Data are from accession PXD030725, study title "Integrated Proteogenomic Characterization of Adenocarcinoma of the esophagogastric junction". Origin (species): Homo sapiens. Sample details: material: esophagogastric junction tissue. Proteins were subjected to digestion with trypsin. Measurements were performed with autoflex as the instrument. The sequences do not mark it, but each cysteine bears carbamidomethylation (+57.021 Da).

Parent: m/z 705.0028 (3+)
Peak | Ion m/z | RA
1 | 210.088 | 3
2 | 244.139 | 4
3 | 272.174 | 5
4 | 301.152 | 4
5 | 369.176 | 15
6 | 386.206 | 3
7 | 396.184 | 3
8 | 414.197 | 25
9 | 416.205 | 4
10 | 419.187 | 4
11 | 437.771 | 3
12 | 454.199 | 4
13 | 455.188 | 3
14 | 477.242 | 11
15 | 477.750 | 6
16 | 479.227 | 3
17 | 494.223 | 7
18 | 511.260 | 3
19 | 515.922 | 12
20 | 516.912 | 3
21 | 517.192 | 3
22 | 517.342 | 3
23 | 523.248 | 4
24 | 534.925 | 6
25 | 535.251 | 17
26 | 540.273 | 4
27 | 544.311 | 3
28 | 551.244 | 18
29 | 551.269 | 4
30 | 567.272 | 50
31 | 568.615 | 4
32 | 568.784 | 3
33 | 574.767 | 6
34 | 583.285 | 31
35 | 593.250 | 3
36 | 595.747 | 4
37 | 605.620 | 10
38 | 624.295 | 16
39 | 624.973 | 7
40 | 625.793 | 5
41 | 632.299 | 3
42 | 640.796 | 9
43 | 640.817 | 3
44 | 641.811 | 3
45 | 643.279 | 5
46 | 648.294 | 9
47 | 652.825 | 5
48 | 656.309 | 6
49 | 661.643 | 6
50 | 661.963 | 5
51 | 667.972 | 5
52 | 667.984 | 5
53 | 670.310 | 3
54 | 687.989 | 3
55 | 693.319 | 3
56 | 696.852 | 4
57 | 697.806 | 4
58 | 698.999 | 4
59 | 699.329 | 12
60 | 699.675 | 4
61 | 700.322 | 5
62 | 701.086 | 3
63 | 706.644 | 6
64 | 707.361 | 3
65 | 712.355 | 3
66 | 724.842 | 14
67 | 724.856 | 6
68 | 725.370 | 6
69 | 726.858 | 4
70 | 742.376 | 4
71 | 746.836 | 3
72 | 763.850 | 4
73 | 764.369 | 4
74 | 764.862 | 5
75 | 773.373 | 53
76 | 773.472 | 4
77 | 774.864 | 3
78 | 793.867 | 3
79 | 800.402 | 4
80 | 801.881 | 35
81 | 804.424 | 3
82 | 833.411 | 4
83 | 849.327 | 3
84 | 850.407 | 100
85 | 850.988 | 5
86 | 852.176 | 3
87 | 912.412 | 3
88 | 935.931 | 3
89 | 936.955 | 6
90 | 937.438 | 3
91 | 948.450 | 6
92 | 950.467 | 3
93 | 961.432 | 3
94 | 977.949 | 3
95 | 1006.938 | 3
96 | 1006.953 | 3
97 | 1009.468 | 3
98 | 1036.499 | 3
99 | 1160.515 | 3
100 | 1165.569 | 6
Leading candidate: LEGNPGPPADPDGGPRPQADR [0.90]
Modifications: none
Calculated mass: 2111.9984 Da
Mass error: -5.6 ppm
Intensity explained: 55%
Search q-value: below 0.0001
Taxon: Homo sapiens
Neutral mass: 2111.987 Da
Residues whose order the peaks leave open: L1-E2, G3-N4, P8-A9, P11-D12, G13-R16, P17-R21
What each peak is: {"396.184": "b4-H2O", "414.197": "b4", "477.242": "y9²⁺", "494.223": "b5-NH3", "535.251": "internal PGPPAD", "551.244": "b6-NH3", "574.767": "y11-NH3²⁺", "583.285": "y11²⁺", "593.250": "internal PPADPD", "624.295": "y19³⁺", "632.299": "y12-NH3²⁺", "640.796": "y12²⁺", "648.294": "b7-NH3", "698.999": "prec-H2O³⁺", "699.329": "prec-NH3³⁺", "724.842": "y14²⁺", "725.370": "y6-NH3", "764.369": "b16²⁺", "764.862": "y15-NH3²⁺", "773.373": "y15²⁺", "801.881": "y16²⁺", "833.411": "b9", "850.407": "y17²⁺", "935.931": "y19²⁺", "948.450": "b10", "961.432": "b20-NH3²⁺", "1160.515": "b12", "1165.569": "y11"}